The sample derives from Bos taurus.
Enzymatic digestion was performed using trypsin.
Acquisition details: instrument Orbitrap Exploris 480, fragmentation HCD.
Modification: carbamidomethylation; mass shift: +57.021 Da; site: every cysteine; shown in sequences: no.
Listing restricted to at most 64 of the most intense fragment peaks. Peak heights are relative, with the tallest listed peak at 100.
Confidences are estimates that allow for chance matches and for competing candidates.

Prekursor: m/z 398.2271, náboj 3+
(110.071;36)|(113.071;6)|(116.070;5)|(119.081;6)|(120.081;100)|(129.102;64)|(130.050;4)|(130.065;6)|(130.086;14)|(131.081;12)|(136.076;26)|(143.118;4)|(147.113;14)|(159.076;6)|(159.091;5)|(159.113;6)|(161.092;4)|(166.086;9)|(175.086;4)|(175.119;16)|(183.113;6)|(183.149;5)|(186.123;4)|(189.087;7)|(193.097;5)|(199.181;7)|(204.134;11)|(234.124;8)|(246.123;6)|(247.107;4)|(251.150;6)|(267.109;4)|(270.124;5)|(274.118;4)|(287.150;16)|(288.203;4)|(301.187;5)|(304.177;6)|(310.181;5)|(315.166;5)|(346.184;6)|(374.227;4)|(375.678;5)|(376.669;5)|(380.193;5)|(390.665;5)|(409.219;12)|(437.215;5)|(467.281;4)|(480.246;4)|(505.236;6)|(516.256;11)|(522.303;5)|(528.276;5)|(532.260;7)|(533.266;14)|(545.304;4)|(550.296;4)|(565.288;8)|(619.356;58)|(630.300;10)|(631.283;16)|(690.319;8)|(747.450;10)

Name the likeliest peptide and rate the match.
ASTSVKPIFSR
Probability correct: 99%
Other candidates: none

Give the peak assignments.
[(120.081, "immonium F"), (131.081, "a2"), (159.076, "b2"), (175.119, "y1"), (310.181, "y5(2+)"), (374.227, "y6(2+)"), (409.219, "y3"), (467.281, "y8(2+)"), (522.303, "y4"), (619.356, "y5"), (747.450, "y6")]

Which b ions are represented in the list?
b2.

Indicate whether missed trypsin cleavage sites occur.
No, none.